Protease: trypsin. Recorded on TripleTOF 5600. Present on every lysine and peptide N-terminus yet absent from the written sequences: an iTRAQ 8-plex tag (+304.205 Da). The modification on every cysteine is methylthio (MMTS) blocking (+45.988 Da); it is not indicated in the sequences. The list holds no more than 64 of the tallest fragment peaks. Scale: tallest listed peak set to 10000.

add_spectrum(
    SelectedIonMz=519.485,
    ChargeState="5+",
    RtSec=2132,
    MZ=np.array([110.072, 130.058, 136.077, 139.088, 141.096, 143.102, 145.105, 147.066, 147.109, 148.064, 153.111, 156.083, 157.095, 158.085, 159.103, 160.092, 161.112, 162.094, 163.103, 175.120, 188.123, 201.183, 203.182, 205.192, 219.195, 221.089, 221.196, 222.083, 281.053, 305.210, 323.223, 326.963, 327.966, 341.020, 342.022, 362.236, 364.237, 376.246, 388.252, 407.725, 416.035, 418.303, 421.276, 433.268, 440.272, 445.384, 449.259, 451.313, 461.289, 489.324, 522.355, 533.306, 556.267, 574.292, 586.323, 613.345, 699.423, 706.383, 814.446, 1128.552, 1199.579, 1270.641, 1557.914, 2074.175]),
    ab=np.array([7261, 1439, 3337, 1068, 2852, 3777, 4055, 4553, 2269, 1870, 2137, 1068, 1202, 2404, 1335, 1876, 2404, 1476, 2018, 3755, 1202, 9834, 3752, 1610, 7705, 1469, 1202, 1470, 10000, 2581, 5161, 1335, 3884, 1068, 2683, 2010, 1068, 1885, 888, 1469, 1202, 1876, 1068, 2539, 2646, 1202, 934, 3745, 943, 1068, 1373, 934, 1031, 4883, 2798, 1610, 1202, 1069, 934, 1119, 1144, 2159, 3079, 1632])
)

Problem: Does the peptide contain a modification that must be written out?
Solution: No modifications to list.

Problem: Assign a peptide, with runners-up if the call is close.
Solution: GSHLDQGEAAVAFKPTSNR (99%)

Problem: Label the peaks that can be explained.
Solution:
imm H	110.072
y1	175.120
b1	362.236
b5^2	407.725
a2	421.276
b2	449.259
b8-NH3^2	556.267
y5	574.292
b3	586.323
b4	699.423
b15^3	706.383
b5	814.446
b8	1128.552
b9	1199.579
b10	1270.641

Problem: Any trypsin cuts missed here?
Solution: None.

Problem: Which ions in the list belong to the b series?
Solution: b1, b2, b3, b4, b5, b8, b9, b10 and b15.